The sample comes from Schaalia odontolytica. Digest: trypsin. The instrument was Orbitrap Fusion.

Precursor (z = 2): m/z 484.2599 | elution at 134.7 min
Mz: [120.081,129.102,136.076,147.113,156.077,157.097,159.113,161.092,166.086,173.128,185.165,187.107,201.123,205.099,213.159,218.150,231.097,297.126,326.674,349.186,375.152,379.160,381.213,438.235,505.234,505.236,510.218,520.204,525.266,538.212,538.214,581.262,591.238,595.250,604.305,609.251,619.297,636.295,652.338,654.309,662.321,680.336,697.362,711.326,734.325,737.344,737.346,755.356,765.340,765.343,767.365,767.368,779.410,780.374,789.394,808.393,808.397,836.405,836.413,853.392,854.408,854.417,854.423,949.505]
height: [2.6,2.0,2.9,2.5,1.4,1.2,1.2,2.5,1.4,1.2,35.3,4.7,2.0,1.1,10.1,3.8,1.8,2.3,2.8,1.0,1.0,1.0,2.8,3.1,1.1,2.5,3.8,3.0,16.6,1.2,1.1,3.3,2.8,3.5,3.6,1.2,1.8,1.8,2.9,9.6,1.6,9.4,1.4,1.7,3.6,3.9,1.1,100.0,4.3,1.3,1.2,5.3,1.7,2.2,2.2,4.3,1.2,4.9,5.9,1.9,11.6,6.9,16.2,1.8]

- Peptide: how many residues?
  It has 9 residues.

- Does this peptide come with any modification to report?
  No, nothing to report.

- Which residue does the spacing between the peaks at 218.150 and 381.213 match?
  gap=163.063; residue=tyrosine (Y); residue mass=163.063

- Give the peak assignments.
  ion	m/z
y1-H2O	129.102
Imm-Y	136.076
y1	147.113
a2	185.165
y2-NH3	201.123
b2	213.159
y2	218.150
int TE	231.097
int TESG	375.152
int SGYA	379.160
y3	381.213
y4	438.235
y5	525.266
y6-H2O	636.295
y6	654.309
y7-H2O	737.346
y7	755.356
y8-H2O	836.413
y8	854.423

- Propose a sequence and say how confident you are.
  1) IVTESGYAK (prob. 99%)

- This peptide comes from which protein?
  DNA gyrase subunit A (gyrA, A0A0V8RYX9), residues 732 to 740 (shared; other genes: 1).

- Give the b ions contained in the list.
  b2.